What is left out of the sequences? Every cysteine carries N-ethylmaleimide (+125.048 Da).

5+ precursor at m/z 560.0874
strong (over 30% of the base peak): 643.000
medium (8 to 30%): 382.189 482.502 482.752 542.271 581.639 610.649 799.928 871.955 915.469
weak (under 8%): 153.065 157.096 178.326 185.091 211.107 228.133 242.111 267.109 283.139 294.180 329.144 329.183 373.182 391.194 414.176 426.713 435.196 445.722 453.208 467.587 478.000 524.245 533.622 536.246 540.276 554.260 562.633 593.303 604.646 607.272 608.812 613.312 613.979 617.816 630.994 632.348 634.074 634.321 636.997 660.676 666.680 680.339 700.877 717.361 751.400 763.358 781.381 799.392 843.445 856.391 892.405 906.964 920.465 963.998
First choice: VQTPGGASTAPSGSPTHSTVNRHPISPR
ID confidence: 0.90
Next best: n/a
Elemental formula: C117H190N40O40
Theoretical neutral mass: 2795.4063 Da
Explained intensity: 66%
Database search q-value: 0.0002
Observed mass: 2795.401 Da
What each peak is: 157.096 [internal PS-CO], 185.091 [internal PS], 211.107 [b2-NH3], 228.133 [b2], 242.111 [internal PSG], 283.139 [internal PGGA], 329.144 [internal PSGS], 329.183 [b3], 467.587 [y12+++], 524.245 [internal PTHST], 533.622 [y14+++], 540.276 [b6], 562.633 [y15+++], 581.639 [y16+++], 593.303 [b7-H2O], 610.649 [y17+++], 632.348 [y11++], 643.000 [y18+++], 666.680 [y19+++], 680.339 [b8-H2O], 700.877 [y12++], 751.400 [y13++], 781.381 [b9-H2O], 799.392 [b9], 799.928 [y14++], 843.445 [y15++], 871.955 [y16++], 906.964 [y17-NH3++], 915.469 [y17++], 963.998 [y18++]

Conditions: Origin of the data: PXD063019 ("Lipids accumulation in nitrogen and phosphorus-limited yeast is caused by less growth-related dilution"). The study's record names Yarrowia lipolytica and Rhodotorula toruloides. Experimental condition: strain: IFO0880; material: cells; method: label-free data-dependent acquisition, Orbitrap Fusion Lumos. Peptides were generated by digestion with trypsin. Note that fragmentation was by HCD.